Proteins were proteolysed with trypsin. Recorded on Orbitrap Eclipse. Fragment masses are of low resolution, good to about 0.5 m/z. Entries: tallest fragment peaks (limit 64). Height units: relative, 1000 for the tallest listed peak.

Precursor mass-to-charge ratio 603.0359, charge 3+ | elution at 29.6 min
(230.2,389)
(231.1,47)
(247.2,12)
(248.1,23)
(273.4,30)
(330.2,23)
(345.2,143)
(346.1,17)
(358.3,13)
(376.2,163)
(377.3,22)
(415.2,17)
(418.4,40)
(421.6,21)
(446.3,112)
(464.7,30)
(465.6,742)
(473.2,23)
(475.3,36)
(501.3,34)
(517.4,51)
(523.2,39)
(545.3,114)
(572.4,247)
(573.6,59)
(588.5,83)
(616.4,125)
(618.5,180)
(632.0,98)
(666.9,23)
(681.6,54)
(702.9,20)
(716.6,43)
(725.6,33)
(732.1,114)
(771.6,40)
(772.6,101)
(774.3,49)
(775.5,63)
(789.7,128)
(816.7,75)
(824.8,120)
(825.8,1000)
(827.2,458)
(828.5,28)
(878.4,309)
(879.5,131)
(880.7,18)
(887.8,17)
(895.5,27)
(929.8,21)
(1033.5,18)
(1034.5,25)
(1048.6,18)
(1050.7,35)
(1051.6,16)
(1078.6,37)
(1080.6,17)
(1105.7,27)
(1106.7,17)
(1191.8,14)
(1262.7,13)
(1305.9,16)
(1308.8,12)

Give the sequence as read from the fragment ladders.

For the precursor at m/z 603.0359 in charge state 3+, the neutral mass is 1806.086 Da.

y ladder from the C-terminus, baseline water + proton = 19.018:
y1 376.2: +357.2 = K(+229.16)
y2 475.3: +99.1 = V
y3 572.4: +97.1 = P
y4 929.8: +357.4 = K(+229.16)
y6 1191.8: +262.0 = a gap that could be D + F, or D + M(+15.99), or M + M, or V + Y
Intact peptide (MH+) less the final y ion: 615.3 = a gap of unknown composition

b ladder, read from the N-terminal end, beginning with a proton (1.007):
b1 345.2: +344.2 = D with the terminal +229.16
b2 446.3: +101.1 = T
b3 545.3: +99.0 = V
b4 616.4: +71.1 = A
b6 878.4: +262.0 = a gap that could be D + F, or D + M(+15.99), or M + M, or V + Y

These singly charged ions give only part of the sequence: [+229.1629]-DTVA[262.0 Da]K[+229.1629]PVK[+229.1629].

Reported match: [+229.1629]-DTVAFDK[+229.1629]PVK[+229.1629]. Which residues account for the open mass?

262.0 = FD (calculated 262.095)
Whole peptide: calculated 1806.086 Da, measured 1806.086.

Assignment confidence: 99%
Peak identities:
y4++	465.6
b6	878.4
y3	572.4
b7++	618.5
y1	376.2
b1	345.2
b6 iso1	879.5
b4	616.4
b3	545.3
y9++	732.1
b2	446.3
y7++	632.0
y8++	681.6
a3	517.4
b9++	716.6
a2	418.4
y5++	523.2
y2	475.3
b8++	666.9
y1 iso1	377.3
y4	929.8
y6	1191.8